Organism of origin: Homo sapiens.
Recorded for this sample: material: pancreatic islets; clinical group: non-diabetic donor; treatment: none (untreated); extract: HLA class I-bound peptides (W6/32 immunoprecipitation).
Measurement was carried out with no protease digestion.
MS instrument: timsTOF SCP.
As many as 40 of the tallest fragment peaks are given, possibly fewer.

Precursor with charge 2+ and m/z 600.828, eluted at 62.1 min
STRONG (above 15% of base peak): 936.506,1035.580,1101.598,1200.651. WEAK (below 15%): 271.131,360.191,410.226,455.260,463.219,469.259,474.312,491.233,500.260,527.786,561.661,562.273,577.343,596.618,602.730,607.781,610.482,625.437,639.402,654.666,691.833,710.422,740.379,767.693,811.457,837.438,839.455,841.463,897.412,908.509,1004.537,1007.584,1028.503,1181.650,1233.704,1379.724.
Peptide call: VPYMAKFVVF
Estimated confidence: firm
Modifications: none; Calculated monoisotopic mass: 1199.6413 Da; Matched intensity: 83%; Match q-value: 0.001; Neutral mass: 1199.641 Da; Stretches of unproven order: K6-F7
Peak labels:
prec: 1200.651
y9: 1101.598
b9: 1035.580
b8: 936.506
a9: 1007.584
a8: 908.509
b7: 837.438
y6: 710.422
y7: 841.463
y8: 1004.537
internal KFVV: 474.312
y5: 639.402
b5: 562.273
b3: 360.191
b4: 491.233
b7-H2O 2+: 410.226